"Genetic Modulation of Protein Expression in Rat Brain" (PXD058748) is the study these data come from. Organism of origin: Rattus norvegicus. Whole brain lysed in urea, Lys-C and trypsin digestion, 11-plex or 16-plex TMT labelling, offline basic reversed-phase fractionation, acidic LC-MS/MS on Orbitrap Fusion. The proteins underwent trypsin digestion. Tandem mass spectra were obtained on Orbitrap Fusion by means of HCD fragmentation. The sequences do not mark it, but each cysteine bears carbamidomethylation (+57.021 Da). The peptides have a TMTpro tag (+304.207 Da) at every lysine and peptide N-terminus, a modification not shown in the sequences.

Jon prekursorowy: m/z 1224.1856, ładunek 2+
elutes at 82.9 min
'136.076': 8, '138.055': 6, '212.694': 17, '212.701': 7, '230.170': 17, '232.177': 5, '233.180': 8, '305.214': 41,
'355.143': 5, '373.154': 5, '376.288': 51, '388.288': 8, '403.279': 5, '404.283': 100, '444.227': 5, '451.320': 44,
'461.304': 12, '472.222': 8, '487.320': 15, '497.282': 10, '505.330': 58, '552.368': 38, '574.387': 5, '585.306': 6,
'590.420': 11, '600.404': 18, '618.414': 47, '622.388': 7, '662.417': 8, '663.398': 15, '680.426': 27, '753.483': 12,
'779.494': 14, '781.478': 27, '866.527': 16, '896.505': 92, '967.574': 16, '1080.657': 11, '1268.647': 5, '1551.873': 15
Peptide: VTLYDPMSGVLTSVQTK (0.99)
Mods: only the fixed ones; Calculated monoisotopic mass: 2446.3638 Da; Precursor mass error: -2.9 ppm; Bond coverage: 13 of 16; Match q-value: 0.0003; Order taken from the database: P6-G9
Interpreted peaks: {"451.320": "y1", "552.368": "y2", "680.426": "y3", "779.494": "y4", "866.527": "y5", "967.574": "y6", "1080.657": "y7", "1551.873": "y12", "404.283": "b1", "505.330": "b2", "618.414": "b3", "781.478": "b4", "896.505": "b5", "1268.647": "b9", "662.417": "y3-18", "663.398": "y3-17", "487.320": "b2-18", "600.404": "b3-18", "376.288": "a1", "590.420": "a3", "753.483": "a4", "373.154": "internal-PMSG", "472.222": "internal-PMSGV", "585.306": "internal-PMSGVL", "136.076": "immonium Y", "305.214": "whole tag"}